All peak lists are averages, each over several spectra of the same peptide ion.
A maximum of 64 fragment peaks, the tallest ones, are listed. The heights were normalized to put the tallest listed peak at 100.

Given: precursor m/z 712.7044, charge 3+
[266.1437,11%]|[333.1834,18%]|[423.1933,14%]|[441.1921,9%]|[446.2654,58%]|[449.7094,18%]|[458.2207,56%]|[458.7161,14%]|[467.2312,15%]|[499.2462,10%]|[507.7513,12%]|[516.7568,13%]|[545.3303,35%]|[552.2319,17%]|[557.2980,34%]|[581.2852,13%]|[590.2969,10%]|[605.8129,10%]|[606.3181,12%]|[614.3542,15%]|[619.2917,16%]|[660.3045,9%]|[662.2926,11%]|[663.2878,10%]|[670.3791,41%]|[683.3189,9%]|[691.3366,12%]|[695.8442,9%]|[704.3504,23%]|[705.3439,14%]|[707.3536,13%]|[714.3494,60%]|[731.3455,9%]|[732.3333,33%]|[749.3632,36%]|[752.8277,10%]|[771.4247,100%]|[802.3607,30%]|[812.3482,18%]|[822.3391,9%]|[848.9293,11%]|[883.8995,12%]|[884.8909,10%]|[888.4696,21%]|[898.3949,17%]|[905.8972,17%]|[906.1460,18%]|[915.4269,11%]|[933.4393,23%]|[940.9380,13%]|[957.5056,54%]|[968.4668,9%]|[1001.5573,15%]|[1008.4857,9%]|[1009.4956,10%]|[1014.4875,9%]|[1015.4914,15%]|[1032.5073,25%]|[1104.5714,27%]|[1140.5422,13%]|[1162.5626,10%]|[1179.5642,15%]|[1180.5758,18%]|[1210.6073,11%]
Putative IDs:
  QLQAHGNPSVFWTIVSSHK (prob. 90%)
Intensity explained: 48%; Bond coverage: 8 of 18
Fragment matches: y_4+ = 458.2207, b_9-NH3++ = 458.7161, b_9++ = 467.2312, b_10-H2O++ = 507.7513, b_10++ = 516.7568, y_5+ = 557.2980, b_11-H2O++ = 581.2852, b_11++ = 590.2969, y_6+ = 670.3791, b_12++ = 683.3189, b_7-H2O+ = 731.3455, b_7-NH3+ = 732.3333, b_7+ = 749.3632, y_7+ = 771.4247, b_9-H2O+ = 915.4269, b_9+ = 933.4393, y_8+ = 957.5056, b_10-H2O+ = 1014.4875, b_10-NH3+ = 1015.4914, b_10+ = 1032.5073, y_9+ = 1104.5714, b_11-NH3+ = 1162.5626, b_11+ = 1179.5642, b_11+ isotope = 1180.5758

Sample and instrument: Organism of origin: Zea mays. Fragmentation by CID.